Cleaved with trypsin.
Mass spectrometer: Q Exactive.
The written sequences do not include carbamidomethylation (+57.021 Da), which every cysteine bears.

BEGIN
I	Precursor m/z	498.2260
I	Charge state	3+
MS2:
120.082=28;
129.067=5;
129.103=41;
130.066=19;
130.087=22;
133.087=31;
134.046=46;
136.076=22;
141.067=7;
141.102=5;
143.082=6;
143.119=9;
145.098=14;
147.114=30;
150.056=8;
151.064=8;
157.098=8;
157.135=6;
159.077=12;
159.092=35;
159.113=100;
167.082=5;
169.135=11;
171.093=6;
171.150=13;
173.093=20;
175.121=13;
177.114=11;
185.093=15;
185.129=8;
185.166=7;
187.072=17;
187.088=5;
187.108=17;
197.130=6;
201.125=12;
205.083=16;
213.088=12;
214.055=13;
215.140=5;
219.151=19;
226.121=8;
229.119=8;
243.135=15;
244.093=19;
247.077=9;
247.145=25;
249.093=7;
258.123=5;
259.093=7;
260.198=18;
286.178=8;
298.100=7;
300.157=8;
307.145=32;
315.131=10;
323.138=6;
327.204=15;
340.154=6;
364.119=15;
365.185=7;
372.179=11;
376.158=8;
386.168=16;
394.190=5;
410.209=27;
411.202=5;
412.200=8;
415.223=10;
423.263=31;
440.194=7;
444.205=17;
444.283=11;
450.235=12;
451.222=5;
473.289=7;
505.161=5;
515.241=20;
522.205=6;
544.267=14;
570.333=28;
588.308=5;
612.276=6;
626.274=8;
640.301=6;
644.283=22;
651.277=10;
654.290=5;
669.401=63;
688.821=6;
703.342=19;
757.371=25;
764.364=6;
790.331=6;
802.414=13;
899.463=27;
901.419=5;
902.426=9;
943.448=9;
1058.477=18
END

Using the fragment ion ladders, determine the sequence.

The 3+ precursor at m/z 498.2260 corresponds to a neutral mass of 1491.656 Da.

y ions: C-terminus first, starting mass water plus a proton (19.018):
y1 147.114: +128.096 = K
y2 307.145: +160.031 = C(+57.02)
y3 444.205: +137.060 = H
y4 515.241: +71.036 = A
y5 644.283: +129.042 = E
y6 757.371: +113.088 = L/I
y7 943.448: +186.077 = W
y8 1058.477: +115.029 = D
Intact peptide (MH+) less the final y ion: 434.19 = an unread stretch

Partial sequence: [434.19 Da]DWLEAHCK. L = Leu or Ile.

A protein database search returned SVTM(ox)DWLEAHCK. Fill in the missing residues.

SVTM(ox) weighs 434.184, for the gap of 434.19.
Its calculated mass is 1491.649 Da, and the precursor gives 1491.656.

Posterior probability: 99%
Fragment annotation:
129.103  y1-H2O
130.087  y1-NH3
147.114  y1
159.092  imm(W)
159.113  a2
187.108  b2
258.123  y4++
307.145  y2
364.119  TM(ox)D internal
444.205  y3
515.241  y4
626.274  y5-H2O
644.283  y5
757.371  y6
943.448  y7
1058.477  y8